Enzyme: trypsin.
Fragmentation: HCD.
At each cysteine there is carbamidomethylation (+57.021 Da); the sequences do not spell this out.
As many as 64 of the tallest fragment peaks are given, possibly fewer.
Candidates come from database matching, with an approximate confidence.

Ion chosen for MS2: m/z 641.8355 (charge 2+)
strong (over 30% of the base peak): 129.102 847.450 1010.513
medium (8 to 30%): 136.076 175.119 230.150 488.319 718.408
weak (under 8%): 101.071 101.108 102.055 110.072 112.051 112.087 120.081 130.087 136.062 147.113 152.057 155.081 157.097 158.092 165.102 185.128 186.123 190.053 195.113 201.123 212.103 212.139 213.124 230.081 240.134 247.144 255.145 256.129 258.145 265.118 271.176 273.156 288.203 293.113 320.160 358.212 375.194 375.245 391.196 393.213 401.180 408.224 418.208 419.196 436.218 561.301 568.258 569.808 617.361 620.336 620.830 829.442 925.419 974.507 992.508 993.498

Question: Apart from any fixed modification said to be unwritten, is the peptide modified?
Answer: Yes (carbamylation on the N-terminus).

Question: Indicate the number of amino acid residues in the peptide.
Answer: 10 residues.

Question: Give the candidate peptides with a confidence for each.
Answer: [+43.0058]-TKYETELSLR
Posterior probability: 0.99

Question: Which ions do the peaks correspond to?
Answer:
  175.119 y1
  288.203 y2
  488.319 y4
  617.361 y5
  718.408 y6
  847.450 y7
  1010.513 y8
  569.808 y9(2+)
  273.156 b2
  436.218 b3
  158.092 y1-NH3
  271.176 y2-NH3
  358.212 y3-NH3
  829.442 y7-H2O
  992.508 y8-H2O
  561.301 y9-NH3(2+)
  255.145 b2-H2O
  256.129 b2-NH3
  418.208 b3-H2O
  419.196 b3-NH3
  408.224 a3
  201.123 internal LS
  265.118 internal YE-CO
  293.113 internal YE
  101.108 imm K
  102.055 imm E
  112.087 imm R-NH3
  136.076 imm Y

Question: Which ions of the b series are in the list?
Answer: b2 and b3.

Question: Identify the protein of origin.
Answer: Keratin, type I cuticular Ha6 (KRT36, O76013), residues 180 to 189; it is shared, with other genes numbering 1.